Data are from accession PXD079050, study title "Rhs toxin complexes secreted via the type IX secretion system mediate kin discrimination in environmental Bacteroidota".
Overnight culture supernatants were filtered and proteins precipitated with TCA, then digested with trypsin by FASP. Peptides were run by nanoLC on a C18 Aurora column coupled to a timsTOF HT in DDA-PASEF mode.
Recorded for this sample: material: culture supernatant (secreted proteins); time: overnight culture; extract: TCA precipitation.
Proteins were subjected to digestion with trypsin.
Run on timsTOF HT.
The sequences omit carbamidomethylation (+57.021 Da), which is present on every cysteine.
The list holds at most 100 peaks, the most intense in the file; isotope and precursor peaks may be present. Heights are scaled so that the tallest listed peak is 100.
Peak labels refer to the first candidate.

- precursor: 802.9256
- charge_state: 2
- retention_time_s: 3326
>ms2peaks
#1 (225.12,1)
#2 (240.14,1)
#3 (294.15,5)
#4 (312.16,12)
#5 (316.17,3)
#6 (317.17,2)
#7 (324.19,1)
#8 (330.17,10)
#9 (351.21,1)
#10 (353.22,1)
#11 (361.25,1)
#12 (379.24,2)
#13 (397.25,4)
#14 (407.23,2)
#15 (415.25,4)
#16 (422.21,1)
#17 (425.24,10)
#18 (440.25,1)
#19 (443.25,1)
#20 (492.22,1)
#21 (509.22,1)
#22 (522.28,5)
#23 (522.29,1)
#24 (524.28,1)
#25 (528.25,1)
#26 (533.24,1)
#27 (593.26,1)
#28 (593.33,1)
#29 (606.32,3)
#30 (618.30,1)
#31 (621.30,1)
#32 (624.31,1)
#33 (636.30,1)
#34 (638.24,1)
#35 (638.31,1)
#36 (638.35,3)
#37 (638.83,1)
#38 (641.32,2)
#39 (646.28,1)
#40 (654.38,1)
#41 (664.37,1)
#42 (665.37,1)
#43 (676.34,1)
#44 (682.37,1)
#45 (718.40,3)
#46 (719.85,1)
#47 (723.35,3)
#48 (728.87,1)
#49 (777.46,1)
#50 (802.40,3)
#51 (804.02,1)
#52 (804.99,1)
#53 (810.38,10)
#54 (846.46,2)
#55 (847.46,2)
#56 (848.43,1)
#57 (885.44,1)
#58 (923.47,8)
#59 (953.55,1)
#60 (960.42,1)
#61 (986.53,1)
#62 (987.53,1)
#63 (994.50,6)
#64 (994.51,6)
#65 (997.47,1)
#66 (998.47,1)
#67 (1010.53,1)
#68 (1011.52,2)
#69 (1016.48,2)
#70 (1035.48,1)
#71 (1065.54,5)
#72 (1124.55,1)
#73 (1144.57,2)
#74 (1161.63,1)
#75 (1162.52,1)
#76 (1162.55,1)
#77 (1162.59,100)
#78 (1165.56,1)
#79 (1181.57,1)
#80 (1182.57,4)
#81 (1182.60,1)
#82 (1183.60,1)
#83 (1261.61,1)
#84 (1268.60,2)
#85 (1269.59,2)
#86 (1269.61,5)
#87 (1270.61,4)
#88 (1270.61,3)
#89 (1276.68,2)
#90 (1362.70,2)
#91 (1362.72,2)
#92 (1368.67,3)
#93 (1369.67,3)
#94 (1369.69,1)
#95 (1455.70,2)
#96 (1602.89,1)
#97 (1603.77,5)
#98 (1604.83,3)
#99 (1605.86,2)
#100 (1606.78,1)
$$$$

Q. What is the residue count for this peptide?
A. It has 15 residues.

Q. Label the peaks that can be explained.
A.
| m/z | ion |
|---|---|
| 225.12 | b2-H2O |
| 312.16 | b3-H2O |
| 330.17 | b3 |
| 353.22 | int(IPAA) |
| 415.25 | a4 |
| 425.24 | b4-H2O |
| 440.25 | int(PAALS) |
| 443.25 | b4 |
| 522.28 | y4 |
| 522.29 | b5-H2O |
| 593.33 | b6-H2O |
| 638.35 | y12(2+) |
| 654.38 | a7 |
| 664.37 | b7-H2O |
| 665.37 | b7-H2O+i |
| 682.37 | b7 |
| 723.35 | y6 |
| 777.46 | b8-H2O |
| 810.38 | y7 |
| 923.47 | y8 |
| 994.50 | y9 |
| 1065.54 | y10 |
| 1144.57 | y11-H2O |
| 1162.59 | y11 |
| 1362.70 | y13 |
| 1604.83 | precursor |

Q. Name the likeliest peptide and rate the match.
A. ELSIPAALSSNPFMK
Posterior probability: 0.99

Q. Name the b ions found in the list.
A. b3, b4 and b7.

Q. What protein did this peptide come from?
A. Dipeptidyl carboxypeptidase (D1632_05040, A0A3M7LCQ5), residues 30 to 44.

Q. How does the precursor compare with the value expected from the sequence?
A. m/z (calc) = 802.9213; error = +5.4 ppm.